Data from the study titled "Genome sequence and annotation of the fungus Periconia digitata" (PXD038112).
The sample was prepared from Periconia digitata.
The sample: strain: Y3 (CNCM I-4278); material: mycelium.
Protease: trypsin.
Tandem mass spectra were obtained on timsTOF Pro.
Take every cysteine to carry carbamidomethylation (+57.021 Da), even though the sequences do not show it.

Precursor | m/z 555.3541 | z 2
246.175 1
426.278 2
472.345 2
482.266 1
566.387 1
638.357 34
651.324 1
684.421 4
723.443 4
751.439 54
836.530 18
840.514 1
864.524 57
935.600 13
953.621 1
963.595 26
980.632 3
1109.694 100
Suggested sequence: GVLRPDLIVK - very high
Modified residues: none
Formula: C51H92N14O13
Precursor mass error: -2.9 ppm
Share of listed intensity explained: 98%
Bonds covered: 6 of 9
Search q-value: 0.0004
Protein: V-type proton ATPase proteolipid subunit (PDIGIT_LOCUS5733, A0A9W4XIB8)
Location: 45-54
Precursor neutral mass: 1108.694 Da
Residues whose order the peaks leave open: G1-L3, P5-D6
Interpreted peaks:
1109.694: parent
864.524: b8
751.439: b7
638.357: b6
963.595: b9
836.530: a8
935.600: y8-H2O
684.421: y6
723.443: a7
472.345: y4
426.278: b4
840.514: y7
482.266: LRPD internal
246.175: y2